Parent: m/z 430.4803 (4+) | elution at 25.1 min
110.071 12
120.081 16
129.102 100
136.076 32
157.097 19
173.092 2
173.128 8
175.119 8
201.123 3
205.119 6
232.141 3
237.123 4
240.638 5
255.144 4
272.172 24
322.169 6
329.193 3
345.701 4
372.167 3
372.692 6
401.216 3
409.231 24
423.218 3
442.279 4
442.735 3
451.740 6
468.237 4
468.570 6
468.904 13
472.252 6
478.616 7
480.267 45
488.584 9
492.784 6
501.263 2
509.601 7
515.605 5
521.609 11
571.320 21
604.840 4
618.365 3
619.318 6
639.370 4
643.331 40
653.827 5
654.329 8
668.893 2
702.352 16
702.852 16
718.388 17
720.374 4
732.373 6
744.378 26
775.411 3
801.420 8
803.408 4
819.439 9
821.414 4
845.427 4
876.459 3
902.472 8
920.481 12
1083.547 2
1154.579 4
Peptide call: GVVSRIDFTTYAHPR
Reliability: near certain
Runners-up: none in contention
Mods: none; Monoisotopic mass: 1717.8900 Da; Mass error: +1.2 ppm; Intensity explained: 63%; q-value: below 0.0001; Species: Akkermansia muciniphila; Measured neutral mass: 1717.892 Da
Peaks accounted for: 110.071 is imm. H, 120.081 is imm. F, 129.102 is a2, 136.076 is imm. Y, 157.097 is b2, 175.119 is y1, 205.119 is y3 2+, 240.638 is y4 2+, 255.144 is y2-NH3, 272.172 is y2, 322.169 is y5 2+, 372.167 is int(YAH), 372.692 is y6 2+, 409.231 is y3, 423.218 is y7 2+, 442.279 is int(VVSR), 472.252 is int(SRID), 480.267 is y4, 488.584 is y12 3+, 515.605 is b14 3+, 521.609 is y13 3+, 643.331 is y5, 732.373 is y12 2+, 744.378 is y6, 845.427 is y7

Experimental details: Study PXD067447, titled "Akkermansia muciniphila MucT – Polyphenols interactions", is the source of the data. The sample analysed here came from Akkermansia muciniphila ATCC BAA-835. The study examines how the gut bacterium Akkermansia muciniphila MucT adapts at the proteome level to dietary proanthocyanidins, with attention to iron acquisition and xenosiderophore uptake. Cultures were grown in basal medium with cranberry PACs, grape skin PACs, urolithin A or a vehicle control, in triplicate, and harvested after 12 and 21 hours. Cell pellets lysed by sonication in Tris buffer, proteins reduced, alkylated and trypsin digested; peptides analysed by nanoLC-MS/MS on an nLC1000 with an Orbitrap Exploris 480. Sample conditions: strain: MucT (ATCC BAA-835); material: cells; medium: basal medium; treatment: vehicle control; time: 21 h. For digestion, trypsin was used. Tandem mass spectra were obtained on Orbitrap Exploris 480 by means of HCD fragmentation.